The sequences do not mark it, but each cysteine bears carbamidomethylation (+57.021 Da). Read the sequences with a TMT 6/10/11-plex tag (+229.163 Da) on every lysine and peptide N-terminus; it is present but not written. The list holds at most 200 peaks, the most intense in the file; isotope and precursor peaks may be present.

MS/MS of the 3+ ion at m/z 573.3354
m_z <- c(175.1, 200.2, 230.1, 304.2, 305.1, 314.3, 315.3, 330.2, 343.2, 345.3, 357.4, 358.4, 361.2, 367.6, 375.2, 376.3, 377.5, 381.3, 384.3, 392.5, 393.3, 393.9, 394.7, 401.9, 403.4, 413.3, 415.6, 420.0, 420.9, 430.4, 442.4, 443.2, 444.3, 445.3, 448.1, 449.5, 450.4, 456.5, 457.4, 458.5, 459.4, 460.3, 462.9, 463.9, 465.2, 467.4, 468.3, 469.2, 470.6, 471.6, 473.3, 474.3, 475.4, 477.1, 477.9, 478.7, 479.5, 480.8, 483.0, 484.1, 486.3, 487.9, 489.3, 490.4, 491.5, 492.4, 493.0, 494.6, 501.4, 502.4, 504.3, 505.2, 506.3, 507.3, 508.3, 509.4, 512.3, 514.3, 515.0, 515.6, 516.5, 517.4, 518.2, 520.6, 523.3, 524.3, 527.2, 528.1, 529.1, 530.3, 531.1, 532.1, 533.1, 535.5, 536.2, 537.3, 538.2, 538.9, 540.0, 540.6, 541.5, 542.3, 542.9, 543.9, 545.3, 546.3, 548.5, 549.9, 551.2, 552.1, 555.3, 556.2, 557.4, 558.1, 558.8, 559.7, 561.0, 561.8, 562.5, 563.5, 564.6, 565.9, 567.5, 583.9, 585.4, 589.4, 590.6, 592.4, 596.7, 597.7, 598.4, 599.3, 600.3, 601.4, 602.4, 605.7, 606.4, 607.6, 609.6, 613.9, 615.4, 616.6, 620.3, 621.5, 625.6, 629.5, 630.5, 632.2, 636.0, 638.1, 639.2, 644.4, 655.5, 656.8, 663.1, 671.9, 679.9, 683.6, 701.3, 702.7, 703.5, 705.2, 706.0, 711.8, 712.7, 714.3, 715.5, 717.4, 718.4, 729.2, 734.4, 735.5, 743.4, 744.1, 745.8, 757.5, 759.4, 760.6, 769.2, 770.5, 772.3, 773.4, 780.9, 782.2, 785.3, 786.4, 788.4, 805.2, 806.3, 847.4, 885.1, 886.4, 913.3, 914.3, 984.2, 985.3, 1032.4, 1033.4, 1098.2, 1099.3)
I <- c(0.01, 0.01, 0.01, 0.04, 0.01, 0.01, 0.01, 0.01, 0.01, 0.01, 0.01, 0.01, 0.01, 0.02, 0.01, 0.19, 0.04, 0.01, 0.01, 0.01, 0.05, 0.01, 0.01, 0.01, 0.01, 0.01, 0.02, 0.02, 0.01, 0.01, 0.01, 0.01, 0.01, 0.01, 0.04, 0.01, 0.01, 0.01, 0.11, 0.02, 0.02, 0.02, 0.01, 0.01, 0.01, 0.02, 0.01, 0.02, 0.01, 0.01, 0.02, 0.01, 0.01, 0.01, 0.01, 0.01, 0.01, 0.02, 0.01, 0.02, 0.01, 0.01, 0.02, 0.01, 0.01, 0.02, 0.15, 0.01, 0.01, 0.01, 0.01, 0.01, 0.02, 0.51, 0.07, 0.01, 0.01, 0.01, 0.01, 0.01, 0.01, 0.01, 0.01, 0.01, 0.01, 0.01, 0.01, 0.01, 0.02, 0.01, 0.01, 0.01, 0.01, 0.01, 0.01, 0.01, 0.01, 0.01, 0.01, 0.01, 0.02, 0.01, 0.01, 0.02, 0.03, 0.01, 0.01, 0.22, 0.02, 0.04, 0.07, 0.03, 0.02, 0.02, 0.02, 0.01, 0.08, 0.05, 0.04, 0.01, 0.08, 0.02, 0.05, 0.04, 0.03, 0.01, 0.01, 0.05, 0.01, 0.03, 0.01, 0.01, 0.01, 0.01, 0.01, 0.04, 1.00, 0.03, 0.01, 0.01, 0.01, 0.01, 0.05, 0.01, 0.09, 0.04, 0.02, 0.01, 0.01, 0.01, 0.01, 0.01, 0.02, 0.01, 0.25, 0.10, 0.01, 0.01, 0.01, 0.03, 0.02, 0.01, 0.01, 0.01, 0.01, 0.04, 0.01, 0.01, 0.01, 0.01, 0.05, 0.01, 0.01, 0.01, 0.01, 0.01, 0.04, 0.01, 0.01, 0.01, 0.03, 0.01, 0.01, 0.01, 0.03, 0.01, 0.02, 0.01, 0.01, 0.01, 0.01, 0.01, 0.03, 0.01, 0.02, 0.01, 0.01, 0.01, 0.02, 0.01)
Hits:
1. LLEEAQANIMK, 99%
Modified residues: only the fixed ones | Chemical formula: C70[13C]8H134N16[15N]2O22S | Mass error: -0.4 ppm | Explained intensity: 49% | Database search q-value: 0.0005 | Protein: Sickle tail protein homolog (KIAA1217, Q5T5P2) | Location: 990-1000 | Neutral mass: 1716.984 Da | Order not shown by the fragments: L1-E3
Annotated peaks: 606.4: b(9)++; 507.3: y(2); 549.9: b(8)++; 376.3: y(1); 493.0: b(7)++; 457.4: b(6)++; 671.9: b(10)++; 508.3: y(2) isotope; 734.4: y(4); 620.3: y(3); 393.3: b(5)++; 714.3: b(4); 377.5: y(1) isotope; 913.3: b(6); 785.3: b(5); 585.4: b(3); 367.6: y(4)++; 914.3: b(6) isotope; 786.4: b(5) isotope; 735.5: y(4) isotope; 621.5: y(3) isotope

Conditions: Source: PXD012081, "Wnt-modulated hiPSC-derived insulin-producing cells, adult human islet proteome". Sample organism: Homo sapiens. Sample conditions: run type: fraction series; material: hiPSC-derived pancreatic endocrine cells and adult pancreatic islets (mixed in TMT pool); extract: basic pH reversed-phase peptide fraction. enzyme=trypsin. How were the spectra acquired? On Orbitrap Fusion, using CID. MS2 resolution: low (0.5 m/z tolerance).